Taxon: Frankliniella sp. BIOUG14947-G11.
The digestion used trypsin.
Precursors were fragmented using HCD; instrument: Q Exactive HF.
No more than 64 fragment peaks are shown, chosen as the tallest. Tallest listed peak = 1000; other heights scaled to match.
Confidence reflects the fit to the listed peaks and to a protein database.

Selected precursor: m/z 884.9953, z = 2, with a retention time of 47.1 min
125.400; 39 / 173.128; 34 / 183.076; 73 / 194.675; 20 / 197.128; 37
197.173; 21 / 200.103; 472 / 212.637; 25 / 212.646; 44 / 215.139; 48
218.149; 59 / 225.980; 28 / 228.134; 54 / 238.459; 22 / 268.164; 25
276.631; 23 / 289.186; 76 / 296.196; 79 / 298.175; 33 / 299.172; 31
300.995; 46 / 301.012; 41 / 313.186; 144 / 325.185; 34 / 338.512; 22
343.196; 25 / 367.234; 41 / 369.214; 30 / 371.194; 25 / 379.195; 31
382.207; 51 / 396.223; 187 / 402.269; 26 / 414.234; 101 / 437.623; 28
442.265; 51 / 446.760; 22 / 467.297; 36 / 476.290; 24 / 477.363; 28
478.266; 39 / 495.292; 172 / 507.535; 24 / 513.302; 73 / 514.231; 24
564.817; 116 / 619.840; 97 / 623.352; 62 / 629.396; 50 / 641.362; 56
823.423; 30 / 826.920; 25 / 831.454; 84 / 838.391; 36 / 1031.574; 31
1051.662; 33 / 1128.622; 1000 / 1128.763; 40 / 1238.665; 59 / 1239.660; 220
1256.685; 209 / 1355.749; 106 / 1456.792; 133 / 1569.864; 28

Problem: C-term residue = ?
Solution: Residue: lysine (K).

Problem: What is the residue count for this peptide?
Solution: Residue count: 16.

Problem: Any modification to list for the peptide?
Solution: Yes. Mods: lactylation on K8.

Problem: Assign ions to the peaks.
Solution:
  183.076 b2-NH3
  197.128 internal LT-H2O
  200.103 b2
  215.139 internal LT
  218.149 y2
  228.134 internal VQ
  289.186 y3
  298.175 internal PK[Lactyl]
  313.186 b3
  325.185 internal VQP
  343.196 internal QLT
  396.223 b4-H2O
  402.269 y4
  414.234 b4
  442.265 internal QLTV
  495.292 b5-H2O
  513.302 b5
  564.817 y10^2
  619.840 y11-H2O^2
  623.352 b6-H2O
  629.396 y6
  641.362 b6
  831.454 y8
  1031.574 y9
  1128.622 y10
  1238.665 y11-H2O
  1239.660 y11-NH3
  1256.685 y11
  1355.749 y12
  1456.792 y13

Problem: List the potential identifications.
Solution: {"AQLTVQPK[Lactyl]SDNLLAAK": "fairly confident, 90%"}